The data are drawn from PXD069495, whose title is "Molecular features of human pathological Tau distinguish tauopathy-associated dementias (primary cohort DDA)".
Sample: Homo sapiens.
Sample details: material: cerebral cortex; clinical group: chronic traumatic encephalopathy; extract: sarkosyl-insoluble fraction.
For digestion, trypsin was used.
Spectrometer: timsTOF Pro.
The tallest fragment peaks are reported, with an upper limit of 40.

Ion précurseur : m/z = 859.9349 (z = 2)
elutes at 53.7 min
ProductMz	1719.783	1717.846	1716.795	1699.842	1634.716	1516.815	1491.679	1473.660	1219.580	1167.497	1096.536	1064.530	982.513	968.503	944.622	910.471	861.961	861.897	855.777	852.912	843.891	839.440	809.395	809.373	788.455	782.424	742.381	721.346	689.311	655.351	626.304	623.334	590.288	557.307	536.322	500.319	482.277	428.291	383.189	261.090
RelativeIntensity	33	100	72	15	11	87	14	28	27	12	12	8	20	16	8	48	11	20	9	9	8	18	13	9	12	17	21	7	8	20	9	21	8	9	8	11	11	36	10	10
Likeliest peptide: DSPPLLDAPASPPQASR
ID confidence: good, 90%
Modified residues: none | Calculated mass: 1717.8635 Da | Precursor mass error: -4.8 ppm | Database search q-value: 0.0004 | Protein match: Membrane-associated phosphatidylinositol transfer protein 3 (PITPNM3, Q9BZ71) | Residues: 494-510 | Species: Homo sapiens | Precursor neutral mass: 1717.855 Da | Order taken from the database: D1-S2, P3-L6, D7-A8, P9-A10, P12-R17
Annotation:
b6	623.334
y6	655.351
y7	742.381
b8	809.395
y9	910.471
b11	1064.530
y11	1096.536
y15	1516.815